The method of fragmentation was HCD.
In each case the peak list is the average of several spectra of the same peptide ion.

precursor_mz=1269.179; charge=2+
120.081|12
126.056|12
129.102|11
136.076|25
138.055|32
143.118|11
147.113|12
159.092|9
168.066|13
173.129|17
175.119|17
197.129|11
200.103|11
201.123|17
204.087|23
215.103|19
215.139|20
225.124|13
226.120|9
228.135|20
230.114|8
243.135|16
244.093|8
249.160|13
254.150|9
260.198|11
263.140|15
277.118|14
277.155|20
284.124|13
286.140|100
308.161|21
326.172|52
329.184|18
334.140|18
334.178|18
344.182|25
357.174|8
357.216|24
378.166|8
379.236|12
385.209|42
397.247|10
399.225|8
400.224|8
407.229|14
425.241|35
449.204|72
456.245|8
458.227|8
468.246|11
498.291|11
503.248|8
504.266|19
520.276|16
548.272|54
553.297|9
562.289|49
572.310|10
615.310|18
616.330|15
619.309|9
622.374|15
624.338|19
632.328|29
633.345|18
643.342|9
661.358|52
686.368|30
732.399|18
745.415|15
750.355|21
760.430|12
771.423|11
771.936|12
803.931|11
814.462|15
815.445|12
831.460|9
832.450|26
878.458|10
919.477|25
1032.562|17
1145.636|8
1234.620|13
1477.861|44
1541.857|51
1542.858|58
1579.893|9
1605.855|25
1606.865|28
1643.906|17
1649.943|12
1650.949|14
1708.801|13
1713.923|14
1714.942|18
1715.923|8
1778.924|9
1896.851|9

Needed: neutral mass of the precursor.
The expression (m/z − 1.00728) × 2 evaluates to 2536.343 Da.

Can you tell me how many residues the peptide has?
It contains 23 residues.

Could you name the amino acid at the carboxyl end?
Arginine [R].

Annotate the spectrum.
y1 = 175.12 | y7 = 878.46 | y14 = 1605.86 | b2 = 215.10 | b3 = 286.14 | b4 = 385.21 | b5 = 548.27 | b6 = 661.36 | b7 = 760.43 | b8 = 831.46 | y6-CH4SO = 686.37 | y7-CH4SO = 814.46 | y14-CH4SO = 1541.86 | y16-CH4SO = 1713.92 | b6-H2O = 643.34 | a4 = 357.22 | a5 = 520.28 | int PGE = 284.12 | int AVY = 334.18 | int DAVY = 449.20 | int PGEIA = 468.25 | int PGEIAF = 615.31 | imm. F = 120.08 | imm. Y = 136.08 | y14-CH4SO 13C = 1542.86 | y14 13C = 1606.87 | y16-CH4SO 13C = 1714.94 | y16-CH4SO 13C2 = 1715.92

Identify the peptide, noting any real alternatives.
VDAVYIVATPGEIAFIKPM[Oxidation]IAM[Oxidation]R
Confidence: 99%
Other contenders: n/a